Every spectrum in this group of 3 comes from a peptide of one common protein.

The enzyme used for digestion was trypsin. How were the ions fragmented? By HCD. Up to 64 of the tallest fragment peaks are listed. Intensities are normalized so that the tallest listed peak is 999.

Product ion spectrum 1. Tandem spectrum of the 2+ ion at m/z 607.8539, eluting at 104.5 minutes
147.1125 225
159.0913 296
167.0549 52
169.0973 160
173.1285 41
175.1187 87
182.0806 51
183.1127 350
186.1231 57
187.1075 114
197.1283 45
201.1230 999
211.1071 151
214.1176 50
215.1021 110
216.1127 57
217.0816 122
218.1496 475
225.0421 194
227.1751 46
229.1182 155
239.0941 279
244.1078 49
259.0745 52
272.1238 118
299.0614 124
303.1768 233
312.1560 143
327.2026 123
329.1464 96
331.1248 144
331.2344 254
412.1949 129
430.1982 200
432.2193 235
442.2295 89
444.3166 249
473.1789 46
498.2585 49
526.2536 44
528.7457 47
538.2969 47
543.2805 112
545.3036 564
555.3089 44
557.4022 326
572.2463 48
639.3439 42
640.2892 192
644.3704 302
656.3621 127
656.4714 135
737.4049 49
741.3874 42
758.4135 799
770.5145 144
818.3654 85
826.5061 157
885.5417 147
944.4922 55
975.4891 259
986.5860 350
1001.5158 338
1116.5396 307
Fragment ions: 147.11: y1 | 218.15: y2 | 331.23: y3 | 444.32: y4 | 557.40: y5 | 656.47: y6 | 770.51: y7 | 885.54: y8 | 986.59: y9 | 229.12: b2 | 211.11: b2-H2O | 312.16: b3-H2O | 640.29: b6-H2O | 201.12: a2 | 327.20: internal NVL | 329.15: internal DNV | 331.12: internal TDN | 442.23: internal DNVL
Candidates, best first:
1) EVTDNVLLIAK, almost certain
Looks chimeric with: VDGWNVLEQR/2 at m/z 608.31, with 175.12: y1 | 215.10: b2 | 272.12: b3 | 303.18: y2 | 432.22: y3 | 545.30: y4 | 572.25: b5 | 644.37: y5 | 758.41: y6 | 944.49: y7 | 1001.52: y8 | 1116.54: y9

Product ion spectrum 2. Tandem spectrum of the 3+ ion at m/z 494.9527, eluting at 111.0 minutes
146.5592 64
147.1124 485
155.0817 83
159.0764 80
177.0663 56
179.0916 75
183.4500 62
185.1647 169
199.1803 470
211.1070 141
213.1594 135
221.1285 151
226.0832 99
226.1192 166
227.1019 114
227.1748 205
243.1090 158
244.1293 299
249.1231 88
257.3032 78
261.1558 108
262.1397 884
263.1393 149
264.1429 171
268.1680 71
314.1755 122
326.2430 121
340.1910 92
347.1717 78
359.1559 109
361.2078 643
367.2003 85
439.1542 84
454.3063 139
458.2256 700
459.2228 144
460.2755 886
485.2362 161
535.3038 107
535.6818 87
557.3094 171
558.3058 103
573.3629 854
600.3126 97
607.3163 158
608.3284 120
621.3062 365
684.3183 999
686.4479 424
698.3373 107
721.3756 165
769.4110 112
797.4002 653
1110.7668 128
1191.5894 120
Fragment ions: 147.11: y1 | 262.14: y2 | 361.21: y3 | 460.28: y4 | 573.36: y5 | 686.45: y6 | 244.13: b2 | 359.16: b3 | 458.23: b4 | 684.32: b6 | 797.40: b7 | 226.12: b2-H2O | 227.10: b2-NH3 | 769.41: a7 | 185.16: internal IV-CO | 199.18: internal IL-CO | 213.16: internal IV | 227.17: internal IL | 326.24: internal LIV
Candidates, best first:
1) KDDVPEILIVVDK, almost certain

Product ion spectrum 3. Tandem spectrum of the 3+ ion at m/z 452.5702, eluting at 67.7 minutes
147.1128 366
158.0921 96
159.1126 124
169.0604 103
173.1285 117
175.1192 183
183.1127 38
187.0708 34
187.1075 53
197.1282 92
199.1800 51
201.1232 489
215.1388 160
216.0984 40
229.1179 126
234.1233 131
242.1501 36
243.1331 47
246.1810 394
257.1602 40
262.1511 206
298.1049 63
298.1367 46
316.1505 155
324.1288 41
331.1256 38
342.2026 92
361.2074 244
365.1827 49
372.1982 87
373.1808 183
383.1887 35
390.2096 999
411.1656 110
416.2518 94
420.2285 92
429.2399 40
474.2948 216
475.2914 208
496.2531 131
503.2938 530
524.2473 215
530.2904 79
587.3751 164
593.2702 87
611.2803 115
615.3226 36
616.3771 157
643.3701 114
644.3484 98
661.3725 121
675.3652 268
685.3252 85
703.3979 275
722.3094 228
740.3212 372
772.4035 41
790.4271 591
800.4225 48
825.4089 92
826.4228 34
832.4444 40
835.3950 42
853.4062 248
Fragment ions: 175.12: y1 | 262.15: y2 | 390.21: y3 | 503.29: y4 | 616.38: y5 | 411.17: b4 | 524.25: b5 | 611.28: b6 | 740.32: b7 | 853.41: b8 | 158.09: y1-NH3 | 372.20: y3-H2O | 373.18: y3-NH3 | 593.27: b6-H2O | 722.31: b7-H2O | 835.40: b8-H2O | 496.25: a5 | 825.41: a8 | 324.13: internal GEH
Candidates, best first:
1) SGEHLSELIQSR, almost certain

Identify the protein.
Type I restriction enzyme endonuclease subunit (hsdR, Q6MH63, Bdellovibrio bacteriovorus).

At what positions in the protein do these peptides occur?
SGEHLSELIQSR (400-411), KDDVPEILIVVDK (668-680), EVTDNVLLIAK (1060-1070).

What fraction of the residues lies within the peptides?
The peptides cover 36 of the 1075 residues, i.e. 3%.